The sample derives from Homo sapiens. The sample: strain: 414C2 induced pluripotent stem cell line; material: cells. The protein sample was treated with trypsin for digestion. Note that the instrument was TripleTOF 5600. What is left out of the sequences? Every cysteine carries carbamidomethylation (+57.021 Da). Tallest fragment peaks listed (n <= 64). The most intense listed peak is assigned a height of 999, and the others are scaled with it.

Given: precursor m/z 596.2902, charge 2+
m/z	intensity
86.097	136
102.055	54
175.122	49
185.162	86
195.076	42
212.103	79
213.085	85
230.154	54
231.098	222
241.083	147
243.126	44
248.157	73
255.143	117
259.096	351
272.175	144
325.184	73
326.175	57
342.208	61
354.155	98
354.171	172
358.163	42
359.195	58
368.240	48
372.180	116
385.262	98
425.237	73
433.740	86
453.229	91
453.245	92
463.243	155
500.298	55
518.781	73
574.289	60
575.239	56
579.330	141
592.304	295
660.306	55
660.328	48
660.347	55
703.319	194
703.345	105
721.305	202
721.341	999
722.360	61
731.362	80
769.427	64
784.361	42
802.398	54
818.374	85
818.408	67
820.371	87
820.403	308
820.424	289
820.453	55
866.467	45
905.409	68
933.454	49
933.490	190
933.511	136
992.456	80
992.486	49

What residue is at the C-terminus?
Residue: lysine (K).

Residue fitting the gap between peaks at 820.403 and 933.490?
They sit 113.087 apart, and that matches leucine or isoleucine (L/I) (residue mass 113.084).

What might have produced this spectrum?
#1 EELVEESQTK (confidence 99%)

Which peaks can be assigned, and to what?
86.097 → imm L/I
102.055 → a1
230.154 → y2-H2O
231.098 → a2
241.083 → b2-H2O
248.157 → y2
259.096 → b2
354.171 → b3-H2O
358.163 → internal-VEE
359.195 → y3-NH3
372.180 → b3
453.229 → b4-H2O
463.243 → y4
574.289 → y5-H2O
592.304 → y5
703.319 → y6-H2O
721.341 → y6
802.398 → y7-H2O
820.403 → y7
933.490 → y8